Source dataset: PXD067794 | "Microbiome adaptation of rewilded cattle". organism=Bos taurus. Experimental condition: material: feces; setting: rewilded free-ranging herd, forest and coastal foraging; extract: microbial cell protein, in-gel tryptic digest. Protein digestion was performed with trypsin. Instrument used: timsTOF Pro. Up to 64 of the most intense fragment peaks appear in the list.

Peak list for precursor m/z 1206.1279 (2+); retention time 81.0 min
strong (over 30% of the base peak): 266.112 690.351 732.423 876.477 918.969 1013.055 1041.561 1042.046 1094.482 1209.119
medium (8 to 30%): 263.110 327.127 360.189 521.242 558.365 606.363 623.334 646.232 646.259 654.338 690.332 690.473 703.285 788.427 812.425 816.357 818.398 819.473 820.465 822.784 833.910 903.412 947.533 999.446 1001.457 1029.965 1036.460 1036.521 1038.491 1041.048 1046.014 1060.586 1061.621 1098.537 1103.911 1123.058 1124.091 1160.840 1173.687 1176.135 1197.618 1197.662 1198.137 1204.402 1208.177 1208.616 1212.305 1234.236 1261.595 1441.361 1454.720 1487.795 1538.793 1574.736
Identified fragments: 623.334 = y5, 819.473 = y7, 876.477 = y8, 947.533 = y9, 1060.586 = y10, 1173.687 = y11, 1041.048 = y19^2+, 690.351 = b7, 818.398 = b8, 1036.521 = b10, 788.427 = y15-H2O^2+, 1197.618 = p-NH3^2+, 360.189 = int PYV
First choice: AGTTPYVQAFDSLLAGPVAEYLK - strong, 90%
Mass error: -0.3 ppm
Intensity explained: 26%
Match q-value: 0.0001
Protein's organism: Bos taurus
Precursor neutral mass: 2410.241 Da
Stretches of unproven order: A1-T4, P5-V7, A9-F10, D11-S12, P17-V18, A19-K23